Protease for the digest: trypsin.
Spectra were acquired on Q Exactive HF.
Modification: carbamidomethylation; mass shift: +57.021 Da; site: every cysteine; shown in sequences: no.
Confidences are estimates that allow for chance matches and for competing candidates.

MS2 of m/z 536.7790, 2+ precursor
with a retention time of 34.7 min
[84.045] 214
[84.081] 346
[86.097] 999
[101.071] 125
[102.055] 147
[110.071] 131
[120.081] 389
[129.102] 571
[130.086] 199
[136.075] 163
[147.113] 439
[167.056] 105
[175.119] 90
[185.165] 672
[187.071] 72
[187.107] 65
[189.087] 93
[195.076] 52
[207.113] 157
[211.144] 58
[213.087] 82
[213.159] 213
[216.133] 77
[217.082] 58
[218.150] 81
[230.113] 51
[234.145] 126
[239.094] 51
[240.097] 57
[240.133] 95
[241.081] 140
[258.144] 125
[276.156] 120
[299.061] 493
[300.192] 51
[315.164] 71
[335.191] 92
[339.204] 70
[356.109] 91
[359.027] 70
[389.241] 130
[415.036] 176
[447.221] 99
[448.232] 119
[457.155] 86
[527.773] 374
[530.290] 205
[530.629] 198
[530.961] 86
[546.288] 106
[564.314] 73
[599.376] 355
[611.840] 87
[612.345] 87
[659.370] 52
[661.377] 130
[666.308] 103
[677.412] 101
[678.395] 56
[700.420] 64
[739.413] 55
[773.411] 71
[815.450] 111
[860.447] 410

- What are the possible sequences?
  * QEDTPLLEK [almost certain]

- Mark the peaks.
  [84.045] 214 imm. E-H2O
[84.081] 346 imm. K-NH3
[86.097] 999 imm. L/I
[101.071] 125 a1
[102.055] 147 imm. E
[110.071] 131 ?
[120.081] 389 ?
[129.102] 571 y1-H2O
[130.086] 199 y1-NH3
[136.075] 163 ?
[147.113] 439 y1
[167.056] 105 ?
[175.119] 90 ?
[185.165] 672 ?
[187.071] 72 ?
[187.107] 65 ?
[189.087] 93 ?
[195.076] 52 ?
[207.113] 157 ?
[211.144] 58 ?
[213.087] 82 ?
[213.159] 213 ?
[216.133] 77 ?
[217.082] 58 ?
[218.150] 81 ?
[230.113] 51 a2
[234.145] 126 ?
[239.094] 51 ?
[240.097] 57 b2-H2O
[240.133] 95 ?
[241.081] 140 b2-NH3
[258.144] 125 y2-H2O
[276.156] 120 y2
[299.061] 493 ?
[300.192] 51 y5²⁺
[315.164] 71 ?
[335.191] 92 ?
[339.204] 70 ?
[356.109] 91 b3-NH3
[359.027] 70 ?
[389.241] 130 y3
[415.036] 176 ?
[447.221] 99 ?
[448.232] 119 ?
[457.155] 86 b4-NH3
[527.773] 374 precursor-H2O²⁺
[530.290] 205 ?
[530.629] 198 ?
[530.961] 86 ?
[546.288] 106 ?
[564.314] 73 ?
[599.376] 355 y5
[611.840] 87 ?
[612.345] 87 ?
[659.370] 52 ?
[661.377] 130 ?
[666.308] 103 b6-H2O
[677.412] 101 ?
[678.395] 56 ?
[700.420] 64 y6
[739.413] 55 ?
[773.411] 71 ?
[815.450] 111 y7
[860.447] 410 ?
Probably co-isolated: IVSNLVNDAK, 2+, precursor 536.80. Ions: b2 (213.16) | y2 (218.15) | y4 (447.22) | y5 (546.29) | y6 (659.37) | y7 (773.41) | y8 (860.45)